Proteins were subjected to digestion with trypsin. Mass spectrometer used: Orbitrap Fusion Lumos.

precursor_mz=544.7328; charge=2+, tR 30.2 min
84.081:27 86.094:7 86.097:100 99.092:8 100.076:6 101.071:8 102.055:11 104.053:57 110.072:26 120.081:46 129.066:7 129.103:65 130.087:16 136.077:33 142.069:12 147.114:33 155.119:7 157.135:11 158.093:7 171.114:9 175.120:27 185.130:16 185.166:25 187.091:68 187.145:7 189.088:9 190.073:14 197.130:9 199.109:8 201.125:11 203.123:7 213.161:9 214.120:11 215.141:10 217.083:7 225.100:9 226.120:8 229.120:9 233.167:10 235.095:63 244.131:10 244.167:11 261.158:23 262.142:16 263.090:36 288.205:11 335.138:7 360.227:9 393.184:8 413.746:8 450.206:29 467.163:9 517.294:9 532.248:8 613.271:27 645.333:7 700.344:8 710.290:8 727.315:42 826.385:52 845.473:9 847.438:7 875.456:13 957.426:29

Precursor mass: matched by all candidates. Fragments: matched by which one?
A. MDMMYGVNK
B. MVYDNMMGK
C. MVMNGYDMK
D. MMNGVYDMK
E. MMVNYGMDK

MMVNYGMDK, labeled E.

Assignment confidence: almost certain, 99%
Peak labels:
y1-H2O 129.10
a2 235.10
imm M 104.05
y7 826.39
y6 727.32
b2 263.09
y1 147.11
imm Y 136.08
y4 450.21
y8 957.43
imm K-NH3 84.08
y5 613.27
y1-NH3 130.09
y2 262.14
y2-H2O 244.13
int YGMD 467.16
y6-NH3 710.29
y3 393.18
int NYG 335.14